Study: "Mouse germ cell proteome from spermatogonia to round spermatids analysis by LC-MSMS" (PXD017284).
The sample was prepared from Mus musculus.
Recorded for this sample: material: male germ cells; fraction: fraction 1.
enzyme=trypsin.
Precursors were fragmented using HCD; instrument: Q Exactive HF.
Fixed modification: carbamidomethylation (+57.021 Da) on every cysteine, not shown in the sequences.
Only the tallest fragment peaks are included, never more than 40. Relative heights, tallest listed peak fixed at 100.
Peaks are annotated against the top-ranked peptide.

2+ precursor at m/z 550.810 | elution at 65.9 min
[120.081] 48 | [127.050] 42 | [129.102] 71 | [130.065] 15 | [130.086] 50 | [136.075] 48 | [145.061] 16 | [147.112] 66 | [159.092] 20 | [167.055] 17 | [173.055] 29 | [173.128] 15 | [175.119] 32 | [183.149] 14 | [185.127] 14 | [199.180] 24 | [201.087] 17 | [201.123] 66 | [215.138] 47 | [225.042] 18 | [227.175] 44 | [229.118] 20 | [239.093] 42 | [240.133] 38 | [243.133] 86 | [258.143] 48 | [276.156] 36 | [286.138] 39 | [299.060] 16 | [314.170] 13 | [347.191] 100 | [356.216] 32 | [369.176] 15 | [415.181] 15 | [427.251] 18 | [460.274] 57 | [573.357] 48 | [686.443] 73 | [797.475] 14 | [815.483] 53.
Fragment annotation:
m/z 147.112: y1
m/z 276.156: y2
m/z 347.191: y3
m/z 460.274: y4
m/z 573.357: y5
m/z 686.443: y6
m/z 815.483: y7
m/z 173.055: b2
m/z 286.138: b3
m/z 415.181: b4
m/z 129.102: y1-H2O
m/z 130.086: y1-NH3
m/z 797.475: y7-H2O
m/z 145.061: a2
m/z 258.143: a3
m/z 185.127: internal-IA
m/z 199.180: internal-LL-CO
m/z 201.087: internal-AE
m/z 201.123: internal-DL-CO
m/z 215.138: internal-LE-CO
m/z 227.175: internal-LL
m/z 229.118: internal-DL
m/z 243.133: internal-LE
m/z 314.170: internal-IAE
m/z 356.216: internal-LEL
m/z 427.251: internal-LIAE
Candidate: GDLELLIAEK [0.99]
Molecular formula: C49H85N11O17 | Explained intensity: 74% | Bond coverage: 8 of 9 | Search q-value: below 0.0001 | Protein: Meiotic recombination protein REC8 homolog (Rec8, Q8C5S7) | Protein positions: 221-230 | Order taken from the database: G1-D2